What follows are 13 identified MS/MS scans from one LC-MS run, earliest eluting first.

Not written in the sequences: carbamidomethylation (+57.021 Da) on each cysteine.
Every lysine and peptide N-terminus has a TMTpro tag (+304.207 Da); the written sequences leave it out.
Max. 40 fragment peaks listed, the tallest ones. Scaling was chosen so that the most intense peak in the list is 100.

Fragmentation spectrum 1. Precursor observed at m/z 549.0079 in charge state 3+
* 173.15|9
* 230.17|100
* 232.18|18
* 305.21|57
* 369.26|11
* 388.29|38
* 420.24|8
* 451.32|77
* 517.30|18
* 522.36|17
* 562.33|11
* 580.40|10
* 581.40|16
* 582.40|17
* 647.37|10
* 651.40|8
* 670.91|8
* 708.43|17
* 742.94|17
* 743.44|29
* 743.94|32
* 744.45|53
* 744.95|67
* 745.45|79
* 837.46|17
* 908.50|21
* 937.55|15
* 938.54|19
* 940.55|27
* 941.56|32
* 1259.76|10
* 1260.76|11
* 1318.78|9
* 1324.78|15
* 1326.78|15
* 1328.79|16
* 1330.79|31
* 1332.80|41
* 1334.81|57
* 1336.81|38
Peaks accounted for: 451.32 y1+, 522.36 y2+, 651.40 y3+, 837.46 y5+, 908.50 y6+, 369.26 b1++, 562.33 b5++, 305.21 whole tag
Possible sequences:
1. KAGEEAK	90%

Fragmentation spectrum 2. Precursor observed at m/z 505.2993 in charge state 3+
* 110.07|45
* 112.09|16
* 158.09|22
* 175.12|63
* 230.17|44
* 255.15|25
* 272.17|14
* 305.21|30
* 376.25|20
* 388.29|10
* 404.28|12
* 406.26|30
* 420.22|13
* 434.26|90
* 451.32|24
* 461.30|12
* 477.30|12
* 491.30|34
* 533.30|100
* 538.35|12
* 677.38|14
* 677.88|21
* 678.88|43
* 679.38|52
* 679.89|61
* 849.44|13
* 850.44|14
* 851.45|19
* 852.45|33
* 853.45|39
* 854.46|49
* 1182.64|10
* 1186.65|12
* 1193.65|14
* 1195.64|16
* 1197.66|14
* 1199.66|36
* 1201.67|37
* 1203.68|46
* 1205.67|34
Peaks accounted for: 175.12 y1+, 420.22 y4+, 533.30 y5+, 434.26 b1+, 491.30 b3++, 158.09 y1-NH3+, 406.26 a1+, 112.09 R-NH3 immonium, 305.21 whole tag
Possible sequences:
1. EKDISGTR	99%

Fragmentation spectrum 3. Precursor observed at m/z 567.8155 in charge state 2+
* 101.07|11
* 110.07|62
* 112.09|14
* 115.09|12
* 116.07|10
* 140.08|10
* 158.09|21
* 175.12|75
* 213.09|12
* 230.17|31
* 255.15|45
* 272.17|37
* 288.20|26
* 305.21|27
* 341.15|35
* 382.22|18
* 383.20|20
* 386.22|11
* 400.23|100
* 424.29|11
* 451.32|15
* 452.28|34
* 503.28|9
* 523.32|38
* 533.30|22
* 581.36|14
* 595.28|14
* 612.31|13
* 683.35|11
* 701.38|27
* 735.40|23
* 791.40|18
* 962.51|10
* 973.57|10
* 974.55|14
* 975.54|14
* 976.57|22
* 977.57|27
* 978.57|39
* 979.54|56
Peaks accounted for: 175.12 y1+, 272.17 y2+, 400.23 y3+, 612.31 y5+, 683.35 y6+, 452.28 b1+, 523.32 b2+, 735.40 b4+, 158.09 y1-NH3+, 255.15 y2-NH3+, 382.22 y3-H2O+, 383.20 y3-NH3+, 595.28 y5-NH3+, 424.29 a1+, 213.09 int PD, 341.15 int PDQ, 101.07 Q immonium, 112.09 R-NH3 immonium, 305.21 whole tag
Possible sequences:
1. FAPDQPR	99%

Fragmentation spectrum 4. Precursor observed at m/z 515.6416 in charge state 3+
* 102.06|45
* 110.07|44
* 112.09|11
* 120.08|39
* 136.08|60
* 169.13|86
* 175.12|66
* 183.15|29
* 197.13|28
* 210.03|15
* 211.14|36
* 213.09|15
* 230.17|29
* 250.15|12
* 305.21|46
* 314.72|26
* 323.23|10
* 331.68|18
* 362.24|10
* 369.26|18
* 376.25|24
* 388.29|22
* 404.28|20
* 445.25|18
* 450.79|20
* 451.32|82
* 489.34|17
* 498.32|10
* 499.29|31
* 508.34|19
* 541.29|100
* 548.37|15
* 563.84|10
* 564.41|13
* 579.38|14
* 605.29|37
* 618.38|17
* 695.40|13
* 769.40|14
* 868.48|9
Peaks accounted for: 175.12 y1+, 314.72 y5++, 376.25 b1+, 489.34 b2+, 618.38 b3+, 498.32 y4-NH3+, 102.06 E immonium, 112.09 R-NH3 immonium, 305.21 whole tag
Possible sequences:
1. ALESPDIALRR	90%

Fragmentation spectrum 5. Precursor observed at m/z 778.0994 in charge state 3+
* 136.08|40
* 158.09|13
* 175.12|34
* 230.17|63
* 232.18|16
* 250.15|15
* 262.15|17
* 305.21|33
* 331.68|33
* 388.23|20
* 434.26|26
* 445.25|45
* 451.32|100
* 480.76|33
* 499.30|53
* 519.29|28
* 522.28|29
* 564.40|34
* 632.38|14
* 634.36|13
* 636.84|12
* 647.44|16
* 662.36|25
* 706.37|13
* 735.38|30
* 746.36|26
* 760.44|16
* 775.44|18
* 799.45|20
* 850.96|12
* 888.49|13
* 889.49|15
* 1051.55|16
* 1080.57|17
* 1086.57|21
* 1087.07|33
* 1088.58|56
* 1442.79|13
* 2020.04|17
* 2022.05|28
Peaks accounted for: 175.12 y1+, 519.29 y5+, 632.38 y6+, 760.44 y7+, 888.49 y8+, 1051.55 y9+, 799.45 y11++, 434.26 b1+, 735.38 b4+, 850.96 b9++, 158.09 y1-NH3+, 136.08 Y immonium, 305.21 whole tag, 889.49 y8+ iso1
Possible sequences:
1. ESVDKNYQQISLSGR	99%

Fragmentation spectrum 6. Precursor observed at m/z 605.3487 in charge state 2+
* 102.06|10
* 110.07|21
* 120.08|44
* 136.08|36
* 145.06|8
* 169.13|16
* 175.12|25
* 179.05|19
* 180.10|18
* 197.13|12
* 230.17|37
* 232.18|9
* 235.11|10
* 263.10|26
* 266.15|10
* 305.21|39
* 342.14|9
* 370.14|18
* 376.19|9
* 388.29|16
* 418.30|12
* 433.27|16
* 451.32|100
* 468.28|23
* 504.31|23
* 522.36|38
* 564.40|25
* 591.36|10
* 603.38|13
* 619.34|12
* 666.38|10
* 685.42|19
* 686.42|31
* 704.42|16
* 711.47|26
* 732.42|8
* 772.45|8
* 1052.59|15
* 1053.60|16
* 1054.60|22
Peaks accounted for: 175.12 y1+, 591.36 y5+, 619.34 b3+, 732.42 b4+, 704.42 a4+, 102.06 E immonium, 120.08 F immonium, 305.21 whole tag
Possible sequences:
1. ANELFVGR	90%

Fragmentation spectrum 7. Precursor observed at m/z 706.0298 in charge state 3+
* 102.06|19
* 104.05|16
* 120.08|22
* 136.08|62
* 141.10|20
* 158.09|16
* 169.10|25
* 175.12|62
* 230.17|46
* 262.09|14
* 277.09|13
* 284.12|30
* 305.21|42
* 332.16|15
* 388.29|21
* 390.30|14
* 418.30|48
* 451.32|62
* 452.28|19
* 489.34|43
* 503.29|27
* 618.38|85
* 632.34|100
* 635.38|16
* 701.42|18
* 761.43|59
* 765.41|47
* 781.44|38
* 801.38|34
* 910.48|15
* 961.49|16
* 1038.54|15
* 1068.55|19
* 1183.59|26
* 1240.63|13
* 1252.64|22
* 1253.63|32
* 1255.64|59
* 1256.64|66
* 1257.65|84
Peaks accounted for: 175.12 y1+, 761.43 y7+, 1068.55 y10+, 418.30 b1+, 489.34 b2+, 618.38 b3+, 765.41 b4+, 158.09 y1-NH3+, 701.42 b4-CH4SO+, 390.30 a1+, 284.12 int PAD, 332.16 int YPA, 102.06 E immonium, 104.05 M immonium, 136.08 Y immonium, 305.21 whole tag
Possible sequences:
1. LAEM[Oxidation]PADSGYPAYLAAR	99%

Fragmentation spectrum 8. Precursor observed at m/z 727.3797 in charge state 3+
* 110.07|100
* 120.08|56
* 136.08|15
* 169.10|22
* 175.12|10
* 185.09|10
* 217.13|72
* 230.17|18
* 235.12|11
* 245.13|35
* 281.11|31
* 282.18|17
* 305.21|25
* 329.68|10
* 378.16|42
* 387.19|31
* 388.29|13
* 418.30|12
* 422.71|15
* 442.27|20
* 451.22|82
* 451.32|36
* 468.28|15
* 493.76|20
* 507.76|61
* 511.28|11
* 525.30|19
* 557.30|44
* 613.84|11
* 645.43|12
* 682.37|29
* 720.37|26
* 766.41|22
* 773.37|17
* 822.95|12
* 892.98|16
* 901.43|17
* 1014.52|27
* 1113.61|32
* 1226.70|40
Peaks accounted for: 281.11 y2+, 378.16 y3+, 442.27 b1+, 329.68 b3++, 773.37 b4+, 387.19 b4++, 422.71 b5++, 901.43 b6+, 451.22 b6++, 1014.52 b7+, 507.76 b7++, 557.30 b8++, 613.84 b9++, 682.37 b10++, 766.41 b12++, 822.95 b13++, 892.98 b15-H2O++, 169.10 int PA, 185.09 int SP, 217.13 int PF-CO, 235.12 int HP, 245.13 int PF, 282.18 int PAL, 110.07 H immonium, 120.08 F immonium, 305.21 whole tag
Possible sequences:
1. HTDDAGLVLHPALASPFD	99%

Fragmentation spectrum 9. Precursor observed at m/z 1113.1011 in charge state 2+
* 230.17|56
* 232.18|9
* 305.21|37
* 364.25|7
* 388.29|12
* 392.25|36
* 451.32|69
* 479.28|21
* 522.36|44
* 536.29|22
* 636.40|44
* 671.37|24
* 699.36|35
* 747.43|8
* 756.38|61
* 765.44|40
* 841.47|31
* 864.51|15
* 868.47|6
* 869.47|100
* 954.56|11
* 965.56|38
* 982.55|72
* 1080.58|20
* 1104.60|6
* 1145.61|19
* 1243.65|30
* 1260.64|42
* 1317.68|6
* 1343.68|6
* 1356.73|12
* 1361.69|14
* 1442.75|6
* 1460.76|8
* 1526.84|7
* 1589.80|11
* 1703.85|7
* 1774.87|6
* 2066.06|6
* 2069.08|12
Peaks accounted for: 451.32 y1+, 522.36 y2+, 636.40 y3+, 765.44 y4+, 864.51 y5+, 965.56 y6+, 1080.58 y7+, 1243.65 y8+, 1356.73 y9+, 1526.84 y11+, 392.25 b1+, 479.28 b2+, 699.36 b4+, 756.38 b5+, 869.47 b6+, 982.55 b7+, 1145.61 b8+, 1260.64 b9+, 1361.69 b10+, 1460.76 b11+, 1589.80 b12+, 1703.85 b13+, 1774.87 b14+, 747.43 y4-H2O+, 1343.68 b10-H2O+, 1442.75 b11-H2O+, 364.25 a1+, 671.37 a4+, 841.47 a6+, 954.56 a7+, 305.21 whole tag
Possible sequences:
1. SSGYGLIYDTVENAK	99%

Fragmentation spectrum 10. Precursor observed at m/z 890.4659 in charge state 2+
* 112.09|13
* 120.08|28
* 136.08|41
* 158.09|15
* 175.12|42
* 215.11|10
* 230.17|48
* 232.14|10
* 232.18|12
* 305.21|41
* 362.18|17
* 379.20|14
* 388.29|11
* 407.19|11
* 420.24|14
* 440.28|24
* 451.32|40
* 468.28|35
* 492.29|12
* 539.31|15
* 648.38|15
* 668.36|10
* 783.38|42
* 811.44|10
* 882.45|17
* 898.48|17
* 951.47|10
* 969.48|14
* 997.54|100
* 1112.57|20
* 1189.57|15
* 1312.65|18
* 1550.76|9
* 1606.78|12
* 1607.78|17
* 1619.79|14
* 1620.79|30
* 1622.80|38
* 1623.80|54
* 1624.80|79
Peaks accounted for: 175.12 y1+, 232.14 y2+, 379.20 y3+, 492.29 y4+, 648.38 y6+, 811.44 y7+, 898.48 y8+, 997.54 y9+, 1112.57 y10+, 1312.65 y12+, 468.28 b1+, 539.31 b2+, 668.36 b3+, 783.38 b4+, 882.45 b5+, 969.48 b6+, 1189.57 b8+, 158.09 y1-NH3+, 215.11 y2-NH3+, 362.18 y3-NH3+, 951.47 b6-H2O+, 440.28 a1+, 407.19 int VSYG, 112.09 R-NH3 immonium, 120.08 F immonium, 136.08 Y immonium, 305.21 whole tag
Possible sequences:
1. YAEDVSYGVIFGR	99%

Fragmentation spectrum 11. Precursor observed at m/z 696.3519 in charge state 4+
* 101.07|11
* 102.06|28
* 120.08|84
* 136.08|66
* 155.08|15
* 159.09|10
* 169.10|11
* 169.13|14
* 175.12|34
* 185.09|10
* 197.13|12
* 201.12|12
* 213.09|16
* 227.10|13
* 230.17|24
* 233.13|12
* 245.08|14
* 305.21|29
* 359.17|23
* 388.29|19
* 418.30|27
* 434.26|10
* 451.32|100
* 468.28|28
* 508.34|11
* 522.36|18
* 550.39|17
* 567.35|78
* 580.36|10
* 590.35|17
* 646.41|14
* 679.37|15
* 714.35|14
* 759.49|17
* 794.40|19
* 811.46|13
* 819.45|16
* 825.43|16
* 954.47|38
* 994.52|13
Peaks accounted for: 175.12 y1+, 679.37 y5+, 794.40 y6+, 994.52 y8+, 468.28 b1+, 567.35 b2+, 811.46 b4+, 359.17 int PFN, 102.06 E immonium, 120.08 F immonium, 136.08 Y immonium, 305.21 whole tag
Possible sequences:
1. YVPFNAAPGSTESYSLDEIVYR	90%

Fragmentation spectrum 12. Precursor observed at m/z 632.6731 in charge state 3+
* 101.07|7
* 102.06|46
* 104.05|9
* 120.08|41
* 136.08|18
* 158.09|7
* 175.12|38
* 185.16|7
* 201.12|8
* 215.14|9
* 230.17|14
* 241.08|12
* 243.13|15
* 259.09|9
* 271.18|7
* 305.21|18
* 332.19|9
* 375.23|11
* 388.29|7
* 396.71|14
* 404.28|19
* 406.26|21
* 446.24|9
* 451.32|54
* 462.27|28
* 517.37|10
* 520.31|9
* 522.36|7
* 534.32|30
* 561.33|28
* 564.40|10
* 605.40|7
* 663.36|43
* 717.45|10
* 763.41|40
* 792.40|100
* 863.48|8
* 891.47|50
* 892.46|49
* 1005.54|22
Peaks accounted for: 175.12 y1+, 375.23 y3+, 462.27 y4+, 561.33 y5+, 763.41 y7+, 892.46 y8+, 1005.54 y9+, 406.26 b1+, 534.32 b2+, 663.36 b3+, 792.40 b4+, 891.47 b5+, 158.09 y1-NH3+, 271.18 y2-NH3+, 863.48 a5+, 201.12 int SI, 215.14 int IE-CO, 241.08 int EE-H2O, 243.13 int IE, 259.09 int EE, 101.07 Q immonium, 102.06 E immonium, 104.05 M immonium, 305.21 whole tag
Possible sequences:
1. TQEEVIEMAVSSIR	99%

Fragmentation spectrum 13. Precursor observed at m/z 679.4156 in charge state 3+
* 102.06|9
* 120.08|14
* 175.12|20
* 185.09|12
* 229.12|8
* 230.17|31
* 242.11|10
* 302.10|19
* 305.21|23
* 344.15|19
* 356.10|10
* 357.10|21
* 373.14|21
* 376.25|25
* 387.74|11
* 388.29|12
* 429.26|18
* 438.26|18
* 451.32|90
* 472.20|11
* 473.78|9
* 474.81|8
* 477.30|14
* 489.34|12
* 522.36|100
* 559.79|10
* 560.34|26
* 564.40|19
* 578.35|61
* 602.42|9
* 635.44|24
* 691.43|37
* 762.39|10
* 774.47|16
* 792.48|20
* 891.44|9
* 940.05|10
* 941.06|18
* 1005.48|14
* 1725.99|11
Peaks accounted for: 175.12 y1+, 474.81 y5++, 376.25 b1+, 489.34 b2+, 602.42 b3+, 102.06 E immonium, 305.21 whole tag
Possible sequences:
1. ALIEELDKVIER	90%

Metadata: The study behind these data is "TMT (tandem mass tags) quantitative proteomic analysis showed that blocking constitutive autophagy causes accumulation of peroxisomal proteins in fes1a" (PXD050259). The specimen is from Arabidopsis thaliana. Experimental condition: material: seedlings; medium: MS solid medium. Protease: trypsin. Instrument: Q Exactive HF, HCD.